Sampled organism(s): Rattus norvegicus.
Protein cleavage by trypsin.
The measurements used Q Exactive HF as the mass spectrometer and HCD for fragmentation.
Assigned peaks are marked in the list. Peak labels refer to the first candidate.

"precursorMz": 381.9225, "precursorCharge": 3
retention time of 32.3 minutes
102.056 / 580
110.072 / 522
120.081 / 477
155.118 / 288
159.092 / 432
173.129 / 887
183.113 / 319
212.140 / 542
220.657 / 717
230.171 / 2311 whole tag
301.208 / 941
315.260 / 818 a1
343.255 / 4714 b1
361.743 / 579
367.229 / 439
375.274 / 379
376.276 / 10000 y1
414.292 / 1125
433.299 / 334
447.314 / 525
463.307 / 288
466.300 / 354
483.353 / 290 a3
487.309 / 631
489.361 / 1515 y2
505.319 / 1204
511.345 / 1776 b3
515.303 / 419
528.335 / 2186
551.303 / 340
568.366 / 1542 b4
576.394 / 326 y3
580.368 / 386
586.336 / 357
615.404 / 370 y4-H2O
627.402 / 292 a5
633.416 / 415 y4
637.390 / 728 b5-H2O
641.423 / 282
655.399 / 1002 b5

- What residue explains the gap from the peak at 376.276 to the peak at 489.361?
  They sit 113.085 apart, and that matches leucine or isoleucine (L/I) (residue mass 113.084).

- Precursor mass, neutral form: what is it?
  1142.746 Da, from (m/z − 1.00728) × 3.

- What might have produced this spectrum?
  [+229.1629]-IPAGSLK[+229.1629]
Match confidence: high, 99%